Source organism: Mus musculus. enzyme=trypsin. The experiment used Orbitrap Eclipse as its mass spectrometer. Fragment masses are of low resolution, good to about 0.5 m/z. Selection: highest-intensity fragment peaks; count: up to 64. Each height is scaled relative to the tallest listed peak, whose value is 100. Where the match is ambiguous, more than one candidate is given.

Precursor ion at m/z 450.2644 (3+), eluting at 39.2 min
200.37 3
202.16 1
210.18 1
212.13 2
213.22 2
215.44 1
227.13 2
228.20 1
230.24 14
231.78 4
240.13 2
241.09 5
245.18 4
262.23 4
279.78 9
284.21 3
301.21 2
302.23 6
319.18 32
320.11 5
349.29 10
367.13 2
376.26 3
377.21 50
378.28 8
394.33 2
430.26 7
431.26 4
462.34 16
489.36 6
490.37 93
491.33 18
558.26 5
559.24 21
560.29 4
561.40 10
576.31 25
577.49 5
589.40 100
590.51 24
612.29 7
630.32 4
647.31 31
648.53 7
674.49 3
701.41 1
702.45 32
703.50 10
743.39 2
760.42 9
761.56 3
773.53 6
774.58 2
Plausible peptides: {"[+229.1629]-FIVLAQEGSR": "very strong, 99%"}
Mods: a TMT 6/10/11-plex tag on the N-terminus | Elemental formula: C58[13C]4H102N15[15N]O17 | Share of listed intensity explained: 84% | Bond coverage: 7 of 9 | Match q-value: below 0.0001 | Organism: Mus musculus | Residues the ladder does not order: Q6-E7, S9-R10
Peak annotations: y2-NH3 245.18; y2 262.23; y5-H2O++ 279.78; y3-H2O 301.21; y3 319.18; a1 349.29; b1 377.21; a2 462.34; b2 490.37; b2 isotope 491.33; y5-H2O 558.26; y5-NH3 559.24; y5-NH3 isotope 560.29; a3 561.40; y5 576.31; y5 isotope 577.49; b3 589.40; b3 isotope 590.51; y6-NH3 630.32; y6 647.31; a4 674.49; b4 702.45; b4 isotope 703.50; y7 760.42; y7 isotope 761.56; b5 773.53; b5 isotope 774.58